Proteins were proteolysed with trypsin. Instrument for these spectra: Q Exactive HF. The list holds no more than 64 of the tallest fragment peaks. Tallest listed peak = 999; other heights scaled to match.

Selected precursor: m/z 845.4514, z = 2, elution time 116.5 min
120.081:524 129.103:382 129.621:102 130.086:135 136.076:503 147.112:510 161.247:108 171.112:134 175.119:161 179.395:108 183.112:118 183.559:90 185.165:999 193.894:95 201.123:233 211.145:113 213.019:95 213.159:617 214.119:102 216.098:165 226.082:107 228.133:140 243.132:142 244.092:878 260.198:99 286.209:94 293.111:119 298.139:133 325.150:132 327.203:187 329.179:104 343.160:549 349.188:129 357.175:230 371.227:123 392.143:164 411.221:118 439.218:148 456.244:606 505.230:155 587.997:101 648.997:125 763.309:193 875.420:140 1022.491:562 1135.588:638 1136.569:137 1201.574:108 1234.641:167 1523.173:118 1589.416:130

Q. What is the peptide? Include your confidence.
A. VLNEVIFDELEEIK (confident)

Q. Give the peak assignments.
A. 120.081 imm F, 129.103 y1-H2O, 130.086 y1-NH3, 147.112 y1, 185.165 a2, 213.159 b2, 216.098 internal NE-CO, 226.082 internal NE-H2O, 228.133 internal LN, 243.132 internal EL, 244.092 internal NE, 260.198 y2, 325.150 internal NEV-H2O, 327.203 b3, 343.160 internal NEV, 357.175 internal LNE, 371.227 y3-H2O, 392.143 internal FDE, 439.218 b4-NH3, 456.244 b4, 505.230 internal IFDE, 875.420 y7, 1022.491 y8, 1135.588 y9, 1234.641 y10

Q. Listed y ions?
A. y1, y2, y7, y8, y9 and y10.

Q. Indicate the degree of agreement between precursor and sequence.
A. With a calculated m/z of 845.4509, the error comes to +0.6 ppm.

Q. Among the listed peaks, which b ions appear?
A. b2, b3 and b4.